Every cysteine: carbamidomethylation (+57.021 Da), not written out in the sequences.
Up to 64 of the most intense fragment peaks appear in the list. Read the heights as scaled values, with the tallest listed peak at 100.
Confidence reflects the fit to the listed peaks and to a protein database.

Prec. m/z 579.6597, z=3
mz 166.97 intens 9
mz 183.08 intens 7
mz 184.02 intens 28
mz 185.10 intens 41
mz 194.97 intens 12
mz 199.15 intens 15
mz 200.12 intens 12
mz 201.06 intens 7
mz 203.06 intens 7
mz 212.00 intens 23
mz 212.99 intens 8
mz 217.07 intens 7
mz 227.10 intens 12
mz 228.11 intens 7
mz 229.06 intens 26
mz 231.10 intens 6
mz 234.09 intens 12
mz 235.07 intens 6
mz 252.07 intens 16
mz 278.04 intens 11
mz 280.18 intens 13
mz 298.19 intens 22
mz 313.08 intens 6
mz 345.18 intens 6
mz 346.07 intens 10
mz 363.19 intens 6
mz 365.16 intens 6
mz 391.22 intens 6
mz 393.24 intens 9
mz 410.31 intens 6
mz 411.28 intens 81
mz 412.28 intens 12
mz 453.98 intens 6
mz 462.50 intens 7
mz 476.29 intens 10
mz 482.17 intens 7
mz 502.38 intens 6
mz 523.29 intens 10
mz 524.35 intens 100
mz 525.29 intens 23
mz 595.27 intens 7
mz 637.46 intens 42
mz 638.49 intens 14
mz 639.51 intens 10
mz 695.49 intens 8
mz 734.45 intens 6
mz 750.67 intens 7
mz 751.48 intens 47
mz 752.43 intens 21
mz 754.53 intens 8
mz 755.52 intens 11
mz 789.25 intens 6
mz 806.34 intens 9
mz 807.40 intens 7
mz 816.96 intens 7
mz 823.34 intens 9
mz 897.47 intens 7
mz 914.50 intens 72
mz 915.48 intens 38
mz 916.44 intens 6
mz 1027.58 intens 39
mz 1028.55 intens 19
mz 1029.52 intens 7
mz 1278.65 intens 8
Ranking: {"NNTEDK(+8)LYNLLLLR(+10)": "99%"}
Modifications: a heavy SILAC label on K6 and a heavy SILAC label on R14
Molecular formula: C64[13C]12H127N15[15N]6O24
Cleavages seen: 10 of 13
Organism: Homo sapiens
Neutral mass: 1735.957 Da
Residues whose order the peaks leave open: T3-E4, D5-K6
Peak assignments: 524.35 -> y4, 411.28 -> y3, 914.50 -> y7, 751.48 -> y6, 637.46 -> y5, 185.10 -> y1, 1027.58 -> y8, 915.48 -> y7 13C, 229.06 -> b2, 212.00 -> b2-17, 525.29 -> y4 13C, 298.19 -> y2, 752.43 -> y6 13C, 1028.55 -> y8 13C, 638.49 -> y5 13C, 280.18 -> y2-18, 823.34 -> b7, 806.34 -> b7-17, 393.24 -> y3-18, 695.49 -> y11-18^2+, 1278.65 -> y10, 897.47 -> y7-17, 313.08 -> b3-17, 734.45 -> y6-17

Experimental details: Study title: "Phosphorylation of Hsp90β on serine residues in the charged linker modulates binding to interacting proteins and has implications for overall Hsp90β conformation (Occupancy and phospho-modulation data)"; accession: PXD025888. The biological source of the sample is Homo sapiens. Data were collected on Orbitrap Fusion. Fragments were measured at unit resolution, so match them within 0.5 m/z.